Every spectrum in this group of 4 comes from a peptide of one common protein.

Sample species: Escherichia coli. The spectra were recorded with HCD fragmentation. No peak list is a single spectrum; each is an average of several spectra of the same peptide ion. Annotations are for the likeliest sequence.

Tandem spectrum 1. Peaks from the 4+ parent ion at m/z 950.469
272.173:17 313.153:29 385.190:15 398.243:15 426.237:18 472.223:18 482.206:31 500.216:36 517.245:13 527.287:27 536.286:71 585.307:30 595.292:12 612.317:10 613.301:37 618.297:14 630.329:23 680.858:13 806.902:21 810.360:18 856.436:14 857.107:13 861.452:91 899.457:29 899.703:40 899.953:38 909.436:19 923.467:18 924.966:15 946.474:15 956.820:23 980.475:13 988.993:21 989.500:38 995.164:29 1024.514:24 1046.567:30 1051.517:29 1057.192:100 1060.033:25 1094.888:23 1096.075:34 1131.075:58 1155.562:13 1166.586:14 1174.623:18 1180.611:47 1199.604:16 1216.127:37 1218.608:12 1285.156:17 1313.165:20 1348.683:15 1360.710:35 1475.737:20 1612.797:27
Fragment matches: {"1057.192": "y30^3+", "861.452": "y7", "536.286": "y4", "1131.075": "y21^2+", "1180.611": "y22^2+", "989.500": "y17^2+ M+1", "1216.127": "y23^2+", "613.301": "b6-17", "500.216": "b5-17", "1360.710": "y11", "1046.567": "y9", "995.164": "y29^3+", "313.153": "internal PTN", "899.457": "y26^3+", "1051.517": "y19-17^2+", "1612.797": "y13", "1060.033": "y19^2+", "1024.514": "y18^2+", "630.329": "b6", "1094.888": "y31^3+", "956.820": "y28^3+", "806.902": "y13^2+", "988.993": "y17^2+", "1475.737": "y12", "426.237": "internal PTNI", "1174.623": "y10", "272.173": "y2", "385.190": "b4-18", "924.966": "y15^2+", "1348.683": "y26^2+", "856.436": "y14^2+", "1166.586": "y33^3+", "980.475": "y17-17^2+", "517.245": "b5", "680.858": "y11^2+", "612.317": "b6-18"}
Possible identities: {"FGPTNIWDTAAGHAVAAAAGAHVHDWQGKPLDYTPR": "99%"}

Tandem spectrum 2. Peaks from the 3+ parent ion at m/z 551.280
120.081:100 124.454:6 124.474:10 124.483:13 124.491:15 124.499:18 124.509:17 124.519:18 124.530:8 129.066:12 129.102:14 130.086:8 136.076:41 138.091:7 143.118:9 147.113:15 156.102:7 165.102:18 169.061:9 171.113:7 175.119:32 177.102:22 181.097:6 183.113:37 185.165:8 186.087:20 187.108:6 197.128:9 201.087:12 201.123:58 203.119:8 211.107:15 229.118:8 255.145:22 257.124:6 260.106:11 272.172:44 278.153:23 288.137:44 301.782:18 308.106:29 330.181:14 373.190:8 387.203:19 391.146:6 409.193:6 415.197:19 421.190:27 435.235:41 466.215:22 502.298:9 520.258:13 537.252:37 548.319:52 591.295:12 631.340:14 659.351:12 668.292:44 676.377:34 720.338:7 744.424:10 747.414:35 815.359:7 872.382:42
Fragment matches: {"120.081": "F immonium", "548.319": "y4", "272.172": "y2", "435.235": "y3", "136.076": "Y immonium", "747.414": "y6", "676.377": "y5", "175.119": "y1", "308.106": "b2", "421.190": "b3", "255.145": "y2-17", "186.087": "internal GQ", "330.181": "y5-17^2+", "520.258": "b4", "659.351": "y5-17", "591.295": "b5", "201.087": "internal AE", "143.118": "internal VA-28", "373.190": "internal C[Carbamidomethyl]LV", "720.338": "b6", "171.113": "internal VA", "257.124": "internal GQA"}
Possible identities: {"FC[Carbamidomethyl]LVAEGQAQLYPR": "99%"}

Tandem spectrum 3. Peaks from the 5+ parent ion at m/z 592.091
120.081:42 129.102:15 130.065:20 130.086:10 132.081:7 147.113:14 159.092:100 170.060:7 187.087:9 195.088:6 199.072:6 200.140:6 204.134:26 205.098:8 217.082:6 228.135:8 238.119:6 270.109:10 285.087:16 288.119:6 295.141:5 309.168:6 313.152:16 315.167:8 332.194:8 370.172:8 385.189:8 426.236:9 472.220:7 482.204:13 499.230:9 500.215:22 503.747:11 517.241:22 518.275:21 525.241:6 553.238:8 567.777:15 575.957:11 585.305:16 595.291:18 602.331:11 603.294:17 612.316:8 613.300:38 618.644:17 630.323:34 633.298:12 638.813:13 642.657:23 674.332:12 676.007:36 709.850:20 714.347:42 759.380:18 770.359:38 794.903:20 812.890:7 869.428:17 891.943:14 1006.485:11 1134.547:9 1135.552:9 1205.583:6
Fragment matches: {"159.092": "W immonium", "120.081": "F immonium", "714.347": "y22^3+", "613.300": "b6-17", "770.359": "y6", "676.007": "y21^3+", "630.323": "b6", "204.134": "y2", "500.215": "b5-17", "517.241": "b5", "518.275": "y4", "794.903": "y16^2+", "709.850": "y14^2+", "759.380": "y15^2+", "603.294": "y11^2+", "869.428": "y7", "618.644": "y19^3+", "313.152": "internal PTN", "129.102": "y1-18", "567.777": "y10^2+", "891.943": "y18^2+", "147.113": "y1", "638.813": "y12^2+", "633.298": "y5", "674.332": "y13^2+", "503.747": "y8^2+", "1006.485": "y8", "602.331": "a6", "575.957": "y17^3+", "270.109": "internal DTA-18", "130.086": "y1-17", "1135.552": "y10 M+1", "187.087": "b2-18", "426.236": "internal PTNI", "1134.547": "y10", "499.230": "b5-18", "385.189": "b4-18", "205.098": "b2", "612.316": "b6-18", "228.135": "internal NI", "332.194": "y3", "370.172": "internal GPTN", "315.167": "y3-17", "288.119": "internal DTA", "200.140": "internal NI-28", "217.082": "internal DT", "1205.583": "y11", "195.088": "internal GH", "199.072": "internal DT-18", "295.141": "internal PTN-18"}
Possible identities: {"FGPTNIWDTAAGHAVAAAAGAHVHDWQGK": "99%"}

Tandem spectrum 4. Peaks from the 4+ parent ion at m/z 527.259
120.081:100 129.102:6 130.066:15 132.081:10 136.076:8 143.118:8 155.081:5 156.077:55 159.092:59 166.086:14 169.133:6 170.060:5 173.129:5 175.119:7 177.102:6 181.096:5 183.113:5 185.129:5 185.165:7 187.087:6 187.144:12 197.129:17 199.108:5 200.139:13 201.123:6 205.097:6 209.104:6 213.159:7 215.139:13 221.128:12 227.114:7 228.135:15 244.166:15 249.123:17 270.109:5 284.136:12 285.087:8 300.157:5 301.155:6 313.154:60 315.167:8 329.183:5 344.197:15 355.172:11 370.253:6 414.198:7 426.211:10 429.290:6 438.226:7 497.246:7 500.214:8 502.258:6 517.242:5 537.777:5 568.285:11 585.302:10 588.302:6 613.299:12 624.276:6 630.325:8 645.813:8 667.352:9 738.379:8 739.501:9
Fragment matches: {"120.081": "F immonium", "313.154": "internal PTN", "159.092": "W immonium", "156.077": "y1", "228.135": "internal NI", "200.139": "internal NI-28", "284.136": "y3", "613.299": "b6-17", "568.285": "y7", "355.172": "y4", "426.211": "y5", "667.352": "y8", "630.325": "b6", "500.214": "b5-17", "645.813": "y15^2+", "438.226": "y10^2+", "227.114": "y2", "497.246": "y6", "588.302": "y14^2+", "177.102": "a2", "187.087": "b2-18", "301.155": "internal TAAG", "502.258": "y12^2+", "209.104": "y2-18", "205.097": "b2", "537.777": "y13^2+", "181.096": "internal PT-18", "517.242": "b5", "155.081": "internal GP", "199.108": "internal PT", "329.183": "internal TNI"}
Possible identities: {"FGPTNIWDTAAGHAVAAAAGAH": "99%"}

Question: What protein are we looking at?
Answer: 3'(2'),5'-bisphosphate nucleotidase CysQ (cysQ, P22255).

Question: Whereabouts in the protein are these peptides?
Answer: FCLVAEGQAQLYPR (184-197), FGPTNIWDTAAGHAVAAAAGAH (198-219), FGPTNIWDTAAGHAVAAAAGAHVHDWQGK (198-226), FGPTNIWDTAAGHAVAAAAGAHVHDWQGKPLDYTPR (198-233).

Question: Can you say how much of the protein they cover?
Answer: 50 of its 246 residues (20%).